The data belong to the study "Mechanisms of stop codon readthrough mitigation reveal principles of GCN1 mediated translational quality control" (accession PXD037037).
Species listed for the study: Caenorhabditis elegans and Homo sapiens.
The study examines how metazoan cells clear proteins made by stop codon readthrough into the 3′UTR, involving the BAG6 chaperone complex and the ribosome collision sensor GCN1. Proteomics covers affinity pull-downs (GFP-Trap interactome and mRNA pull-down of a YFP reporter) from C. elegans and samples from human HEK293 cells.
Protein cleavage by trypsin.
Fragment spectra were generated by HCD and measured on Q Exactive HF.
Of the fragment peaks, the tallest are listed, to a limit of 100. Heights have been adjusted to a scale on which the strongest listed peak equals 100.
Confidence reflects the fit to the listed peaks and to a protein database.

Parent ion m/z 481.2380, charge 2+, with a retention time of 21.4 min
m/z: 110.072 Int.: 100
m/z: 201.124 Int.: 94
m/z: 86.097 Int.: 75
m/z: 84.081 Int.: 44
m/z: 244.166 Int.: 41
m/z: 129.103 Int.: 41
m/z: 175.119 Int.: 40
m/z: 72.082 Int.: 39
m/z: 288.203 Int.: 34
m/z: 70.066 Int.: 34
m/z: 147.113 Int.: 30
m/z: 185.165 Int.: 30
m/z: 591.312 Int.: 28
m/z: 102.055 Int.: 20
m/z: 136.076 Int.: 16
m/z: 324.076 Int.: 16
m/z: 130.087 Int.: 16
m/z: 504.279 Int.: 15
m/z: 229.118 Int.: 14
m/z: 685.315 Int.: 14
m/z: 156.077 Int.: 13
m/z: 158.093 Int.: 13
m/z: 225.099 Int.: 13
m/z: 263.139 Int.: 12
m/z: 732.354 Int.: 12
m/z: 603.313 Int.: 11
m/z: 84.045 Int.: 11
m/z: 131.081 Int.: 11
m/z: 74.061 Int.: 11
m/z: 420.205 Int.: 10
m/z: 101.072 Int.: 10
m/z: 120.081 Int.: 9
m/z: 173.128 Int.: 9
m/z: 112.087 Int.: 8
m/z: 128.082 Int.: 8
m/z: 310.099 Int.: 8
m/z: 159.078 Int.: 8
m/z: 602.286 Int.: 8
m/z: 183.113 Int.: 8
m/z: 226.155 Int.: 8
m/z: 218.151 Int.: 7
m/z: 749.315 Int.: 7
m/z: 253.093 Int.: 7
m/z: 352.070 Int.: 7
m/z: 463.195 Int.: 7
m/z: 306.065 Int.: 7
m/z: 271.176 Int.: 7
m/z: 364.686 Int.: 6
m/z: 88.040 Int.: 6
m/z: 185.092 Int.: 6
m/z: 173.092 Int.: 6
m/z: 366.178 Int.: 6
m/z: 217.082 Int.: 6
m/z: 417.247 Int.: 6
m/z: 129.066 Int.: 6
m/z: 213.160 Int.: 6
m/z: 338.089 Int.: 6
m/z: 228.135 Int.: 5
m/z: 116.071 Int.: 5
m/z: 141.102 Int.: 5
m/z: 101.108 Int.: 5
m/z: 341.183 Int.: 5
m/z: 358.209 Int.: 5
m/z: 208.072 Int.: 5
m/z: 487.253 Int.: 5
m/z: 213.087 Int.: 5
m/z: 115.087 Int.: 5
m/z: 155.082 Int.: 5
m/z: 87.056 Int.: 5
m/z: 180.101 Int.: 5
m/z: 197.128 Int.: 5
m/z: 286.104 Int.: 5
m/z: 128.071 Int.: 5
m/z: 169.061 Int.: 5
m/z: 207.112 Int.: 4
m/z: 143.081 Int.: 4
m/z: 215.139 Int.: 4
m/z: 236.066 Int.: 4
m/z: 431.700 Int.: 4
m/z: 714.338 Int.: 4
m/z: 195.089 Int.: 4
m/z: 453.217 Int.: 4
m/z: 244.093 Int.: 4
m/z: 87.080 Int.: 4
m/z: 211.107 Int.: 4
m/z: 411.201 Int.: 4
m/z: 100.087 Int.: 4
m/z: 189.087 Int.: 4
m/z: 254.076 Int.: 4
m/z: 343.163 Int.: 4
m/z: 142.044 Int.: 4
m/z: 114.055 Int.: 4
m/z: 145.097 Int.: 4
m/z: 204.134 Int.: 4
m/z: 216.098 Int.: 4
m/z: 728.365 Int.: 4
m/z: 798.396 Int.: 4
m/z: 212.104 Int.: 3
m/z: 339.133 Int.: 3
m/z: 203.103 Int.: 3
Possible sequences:
1. VLM[+15.9949]DENPK, 0.99
PTMs: oxidation on M3; Chemical formula: C40H68N10O15S; Calculated monoisotopic mass: 960.4586 Da; Share of listed intensity explained: 38%; Backbone bonds with an ion: 7 of 7; Source protein: Isocitrate dehydrogenase [NAD] subunit, mitochondrial (idhg-2, Q95YD8); Species: Caenorhabditis elegans
What each peak is: 147.113 (y1), 244.166 (y2), 358.209 (y3), 487.253 (y4), 602.286 (y5), 749.315 (y6), 431.700 (y7^2), 213.160 (b2), 129.103 (y1-18), 130.087 (y1-17), 226.155 (y2-18), 341.183 (y3-17), 685.315 (y6-64), 798.396 (y7-64), 185.165 (a2), 70.066 (Imm-P), 72.082 (Imm-V), 84.045 (Imm-E-18), 84.081 (Imm-K-17), 86.097 (Imm-L/I), 87.056 (Imm-N), 88.040 (Imm-D), 101.108 (Imm-K), 102.055 (Imm-E)